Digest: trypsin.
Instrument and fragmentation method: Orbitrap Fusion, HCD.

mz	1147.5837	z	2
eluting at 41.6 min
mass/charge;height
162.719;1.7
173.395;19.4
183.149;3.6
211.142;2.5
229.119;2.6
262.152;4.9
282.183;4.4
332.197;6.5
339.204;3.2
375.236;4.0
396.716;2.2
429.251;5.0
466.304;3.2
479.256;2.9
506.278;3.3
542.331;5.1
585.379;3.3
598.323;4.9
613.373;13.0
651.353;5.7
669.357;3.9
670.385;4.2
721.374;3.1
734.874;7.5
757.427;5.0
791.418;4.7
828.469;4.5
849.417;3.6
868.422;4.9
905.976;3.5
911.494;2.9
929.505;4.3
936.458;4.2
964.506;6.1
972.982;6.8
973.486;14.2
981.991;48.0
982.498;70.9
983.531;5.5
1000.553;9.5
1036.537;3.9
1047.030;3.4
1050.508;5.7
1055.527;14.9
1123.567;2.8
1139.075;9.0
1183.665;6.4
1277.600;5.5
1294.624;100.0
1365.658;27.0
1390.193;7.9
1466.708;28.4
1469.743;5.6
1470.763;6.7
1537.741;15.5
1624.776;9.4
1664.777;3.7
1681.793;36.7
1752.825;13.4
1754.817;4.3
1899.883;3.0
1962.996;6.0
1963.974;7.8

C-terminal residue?
Arginine, i.e. R.

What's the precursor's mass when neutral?
Taking the proton mass 1.00728 off the m/z and then multiplying by 2 gives 2293.153 Da.

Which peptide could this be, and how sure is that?
ALFPLAGSATAPFNSQNTMLSR
Chance of being right: 99%

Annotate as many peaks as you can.
183.149 is int. PL-CO, 211.142 is int. PL, 262.152 is y2, 282.183 is int. PLA, 332.197 is b3, 339.204 is int. PLAG, 375.236 is y3, 429.251 is b4, 506.278 is y4, 542.331 is b5, 585.379 is a6, 613.373 is b6, 670.385 is b7, 721.374 is y6, 757.427 is b8, 828.469 is b9, 849.417 is y7, 868.422 is y17-NH3++, 911.494 is b10-H2O, 929.505 is b10, 936.458 is y8, 972.982 is y19-H2O++, 973.486 is y19-NH3++, 981.991 is y19++, 982.498 is y19++ M+1, 1000.553 is b11, 1047.030 is y20-NH3++, 1050.508 is y9, 1055.527 is y20++, 1139.075 is p-NH3++, 1277.600 is y11-NH3, 1294.624 is y11, 1365.658 is y12, 1466.708 is y13, 1537.741 is y14, 1624.776 is y15, 1664.777 is y16-NH3, 1681.793 is y16, 1752.825 is y17, 1962.996 is y19

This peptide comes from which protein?
Uncharacterized protein (FEAC_13880, A0A0D8FUV0), residues 187 to 208.